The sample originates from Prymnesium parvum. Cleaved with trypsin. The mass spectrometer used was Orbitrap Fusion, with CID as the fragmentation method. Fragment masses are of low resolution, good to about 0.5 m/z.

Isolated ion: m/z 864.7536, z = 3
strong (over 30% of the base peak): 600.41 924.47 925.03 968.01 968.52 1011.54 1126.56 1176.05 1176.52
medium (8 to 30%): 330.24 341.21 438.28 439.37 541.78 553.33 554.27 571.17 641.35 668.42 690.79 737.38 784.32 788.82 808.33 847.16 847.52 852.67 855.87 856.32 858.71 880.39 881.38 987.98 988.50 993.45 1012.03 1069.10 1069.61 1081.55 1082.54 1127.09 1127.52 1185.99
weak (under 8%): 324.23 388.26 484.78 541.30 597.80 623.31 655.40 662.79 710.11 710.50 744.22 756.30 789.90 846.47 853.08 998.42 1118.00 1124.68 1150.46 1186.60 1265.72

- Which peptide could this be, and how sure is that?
  QIVDDSSPEEQVALLC(+57.02)AHPDLAGK
Est. probability: 0.99

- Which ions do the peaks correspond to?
  924.47 y17++, 1176.05 y22++, 968.01 y18++, 1011.54 y19++, 1126.56 y21++, 600.41 y6, 968.52 y9, 553.33 b5-H2O, 1069.10 y20++, 987.98 b18-H2O++, 1081.55 y10, 641.35 b6-NH3, 737.38 y7, 438.28 b4-H2O, 690.79 b13-H2O++, 1082.54 y10 isotope, 341.21 b3, 808.33 y8, 571.17 b5, 324.23 b3-NH3, 756.30 b14++, 655.40 b12-H2O++, 388.26 y4, 597.80 y11++, 484.78 y9++, 1265.72 y12

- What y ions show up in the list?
  y4, y6, y7, y8, y9, y10, y11, y12, y17, y18, y19, y20, y21 and y22.